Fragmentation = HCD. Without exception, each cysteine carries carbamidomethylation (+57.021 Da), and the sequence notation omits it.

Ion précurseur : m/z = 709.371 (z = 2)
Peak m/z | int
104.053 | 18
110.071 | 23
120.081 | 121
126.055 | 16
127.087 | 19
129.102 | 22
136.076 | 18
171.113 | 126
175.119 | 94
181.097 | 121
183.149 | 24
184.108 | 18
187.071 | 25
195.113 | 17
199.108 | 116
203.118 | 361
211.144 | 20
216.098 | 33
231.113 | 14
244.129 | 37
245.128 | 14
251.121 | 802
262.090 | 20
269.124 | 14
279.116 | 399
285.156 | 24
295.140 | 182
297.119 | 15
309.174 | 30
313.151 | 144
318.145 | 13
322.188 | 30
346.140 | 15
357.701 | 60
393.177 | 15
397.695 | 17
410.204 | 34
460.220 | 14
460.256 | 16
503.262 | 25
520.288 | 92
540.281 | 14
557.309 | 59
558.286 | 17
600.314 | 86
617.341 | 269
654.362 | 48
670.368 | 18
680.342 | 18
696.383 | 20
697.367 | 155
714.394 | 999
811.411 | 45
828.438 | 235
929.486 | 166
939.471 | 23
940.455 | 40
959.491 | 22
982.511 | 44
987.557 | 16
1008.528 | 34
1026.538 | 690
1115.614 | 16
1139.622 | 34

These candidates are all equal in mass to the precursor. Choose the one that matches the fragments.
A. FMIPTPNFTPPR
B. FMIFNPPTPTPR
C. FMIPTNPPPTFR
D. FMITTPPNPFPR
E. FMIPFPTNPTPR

C

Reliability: confident, 99%
Marked peaks: 175.119 [y1 +R] | 322.188 [y2 +F] | 520.288 [y4 +PT] | 617.341 [y5 +P] | 714.394 [y6 +P] | 357.701 [y6²⁺] | 828.438 [y7 +N] | 929.486 [y8 +T] | 1026.538 [y9 +P] | 1139.622 [y10 +I] | 279.116 [b2 +FM] | 503.262 [y4-NH3] | 600.314 [y5-NH3] | 696.383 [y6-H2O] | 697.367 [y6-NH3] | 811.411 [y7-NH3] | 1008.528 [y9-H2O] | 251.121 [a2] | 171.113 [internal-PT-CO] | 181.097 [internal-PT-H2O] | 183.149 [internal-IP-CO] | 195.113 [internal-PP] | 199.108 [internal-PT] | 211.144 [internal-IP] | 216.098 [internal-TN] | 295.140 [internal-PTN-H2O] | 313.151 [internal-PTN] | 410.204 [internal-PTNP] | 540.281 [internal-PPPTF] | 104.053 [immonium M] | 120.081 [immonium F]